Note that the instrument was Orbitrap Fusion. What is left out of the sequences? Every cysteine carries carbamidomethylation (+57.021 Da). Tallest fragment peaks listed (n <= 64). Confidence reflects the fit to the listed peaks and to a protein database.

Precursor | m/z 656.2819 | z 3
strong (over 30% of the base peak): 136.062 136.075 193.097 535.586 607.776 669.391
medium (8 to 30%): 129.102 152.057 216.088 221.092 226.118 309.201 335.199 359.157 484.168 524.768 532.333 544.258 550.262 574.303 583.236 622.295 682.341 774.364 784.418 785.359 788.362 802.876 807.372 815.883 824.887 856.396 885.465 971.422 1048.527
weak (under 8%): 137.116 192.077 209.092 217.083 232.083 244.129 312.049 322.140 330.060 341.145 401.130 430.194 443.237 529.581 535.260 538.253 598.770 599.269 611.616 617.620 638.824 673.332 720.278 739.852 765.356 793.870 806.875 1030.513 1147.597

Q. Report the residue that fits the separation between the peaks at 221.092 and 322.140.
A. Spacing 101.048 -> threonine (T), residue mass 101.048.

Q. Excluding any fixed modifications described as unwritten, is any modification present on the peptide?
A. Yes. Present: phosphorylation on S4, a heavy SILAC label on R14 and a heavy SILAC label on K17.

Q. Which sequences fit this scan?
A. GYTS[Phospho]DSEVYTDHGR[Label:13C(6)15N(4)]PGK[Label:13C(6)15N(2)]
Chance of being right: 0.95

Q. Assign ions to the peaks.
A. 136.075 -> imm. Y, 137.116 -> y1-18, 193.097 -> a2, 217.083 -> int SE, 221.092 -> b2, 309.201 -> y3, 322.140 -> b3, 335.199 -> y6^2, 443.237 -> y8^2, 524.768 -> y9^2, 532.333 -> y5, 574.303 -> y10^2, 638.824 -> y11^2, 669.391 -> y6, 673.332 -> y12-18^2, 682.341 -> y12^2, 739.852 -> y13^2, 774.364 -> y14-98^2, 784.418 -> y7, 824.887 -> y15-98^2, 885.465 -> y8, 1030.513 -> y9-18, 1048.527 -> y9, 1147.597 -> y10

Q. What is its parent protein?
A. Golgi-specific brefeldin A-resistance guanine nucleotide exchange factor 1 (GBF1, Q92538), residues 1316 to 1332.